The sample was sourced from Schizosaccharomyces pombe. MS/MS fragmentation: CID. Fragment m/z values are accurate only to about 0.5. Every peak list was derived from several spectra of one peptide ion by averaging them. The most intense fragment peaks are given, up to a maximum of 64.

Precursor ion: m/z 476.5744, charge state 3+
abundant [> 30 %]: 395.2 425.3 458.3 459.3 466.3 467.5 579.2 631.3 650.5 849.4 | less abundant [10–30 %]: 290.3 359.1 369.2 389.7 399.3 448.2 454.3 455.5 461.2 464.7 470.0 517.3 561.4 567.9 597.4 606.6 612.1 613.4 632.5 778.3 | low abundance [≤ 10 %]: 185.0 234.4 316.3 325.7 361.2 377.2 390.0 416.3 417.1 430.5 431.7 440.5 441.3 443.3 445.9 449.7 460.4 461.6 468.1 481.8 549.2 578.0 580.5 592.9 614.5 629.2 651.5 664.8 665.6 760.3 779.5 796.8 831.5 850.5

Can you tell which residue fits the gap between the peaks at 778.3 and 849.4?
The spacing comes out at 71.1. That corresponds to alanine (A), residue mass 71.0.

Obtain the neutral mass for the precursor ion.
The calculation (m/z − 1.00728) × 3 returns 1426.701 Da.

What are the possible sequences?
TDATEIFAIATM[Oxidation]K
Conf.: confident

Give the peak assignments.
290.3: y5²⁺, 316.3: b6²⁺, 325.7: y6²⁺, 361.2: a4, 377.2: y3-H2O, 389.7: b7²⁺, 395.2: y3, 399.3: y7²⁺, 425.3: b8²⁺, 448.2: y4-H2O, 466.3: y4, 481.8: b9²⁺, 517.3: b10²⁺, 567.9: b11²⁺, 579.2: y5, 606.6: y11²⁺, 631.3: b6, 650.5: y6, 651.5: y6 13C, 778.3: b7, 849.4: b8, 850.5: b8 13C

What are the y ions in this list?
y3, y4, y5, y6, y7 and y11.

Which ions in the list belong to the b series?
b6, b7, b8, b9, b10 and b11.